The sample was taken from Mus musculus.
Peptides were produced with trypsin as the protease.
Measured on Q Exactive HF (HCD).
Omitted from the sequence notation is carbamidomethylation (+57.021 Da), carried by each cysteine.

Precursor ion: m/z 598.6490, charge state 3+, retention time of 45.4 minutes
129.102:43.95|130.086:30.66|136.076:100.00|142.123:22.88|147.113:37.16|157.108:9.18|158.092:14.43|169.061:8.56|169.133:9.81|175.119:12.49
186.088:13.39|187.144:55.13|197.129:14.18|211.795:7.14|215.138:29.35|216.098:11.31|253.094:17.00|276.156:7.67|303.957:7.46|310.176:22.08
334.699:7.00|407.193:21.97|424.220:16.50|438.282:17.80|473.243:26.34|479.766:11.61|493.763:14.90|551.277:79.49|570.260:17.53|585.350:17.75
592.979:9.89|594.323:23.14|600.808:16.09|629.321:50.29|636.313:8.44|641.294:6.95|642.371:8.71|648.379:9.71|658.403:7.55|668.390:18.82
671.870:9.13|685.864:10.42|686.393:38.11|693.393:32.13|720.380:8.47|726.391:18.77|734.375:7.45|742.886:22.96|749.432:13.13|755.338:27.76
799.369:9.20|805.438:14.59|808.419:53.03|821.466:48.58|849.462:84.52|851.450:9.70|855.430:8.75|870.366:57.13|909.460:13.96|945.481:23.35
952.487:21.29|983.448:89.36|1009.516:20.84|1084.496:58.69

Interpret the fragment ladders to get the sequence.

Precursor m/z 598.6490, charge 3+, neutral mass 1792.925 Da.

For the y series, read from the C-terminus and start from water plus a proton (19.018):
y1 147.113: +128.095 = K
y2 310.176: +163.063 = Y
y3 424.220: +114.044 = N
y5 594.323: +170.103 = possibly A + V, or G + L/I (order not shown)
y6 693.393: +99.070 = V
y7 808.419: +115.026 = D
y8 945.481: +137.062 = H
Spacing between the final y ion and MH+: 848.45 = unidentified residues

b series, N-terminal end first, starting from the mass of a proton (1.007):
b(n) 438.282: +437.275 = unidentified residues
b(n) 585.350: +147.068 = F
b(n) 686.393: +101.043 = T
b(n) 849.462: +163.069 = Y

Result: <gap 437.275>FTYHDV<gap 170.103>NYK, incomplete where a mass is shown.

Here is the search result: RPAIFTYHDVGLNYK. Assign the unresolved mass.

437.275 Da is RPAI, whose residues add up to 437.275.
170.103 Da is GL, whose residues add up to 170.106.
Peptide mass: 1792.926 Da (calculated).

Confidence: firm
Assigned peaks:
129.102,y1-H2O
130.086,y1-NH3
136.076,Y immonium
147.113,y1
253.094,internal-HD
310.176,y2
334.699,b6-H2O^2+
407.193,y3-NH3
424.220,y3
438.282,b4
473.243,y8^2+
493.763,b8^2+
551.277,b9^2+
585.350,b5
592.979,prec-NH3^3+
594.323,y5
600.808,b10^2+
629.321,b11^2+
658.403,a6
668.390,b6-H2O
685.864,b12^2+
686.393,b6
693.393,y6
734.375,b13-NH3^2+
742.886,b13^2+
808.419,y7
821.466,a7
849.462,b7
945.481,y8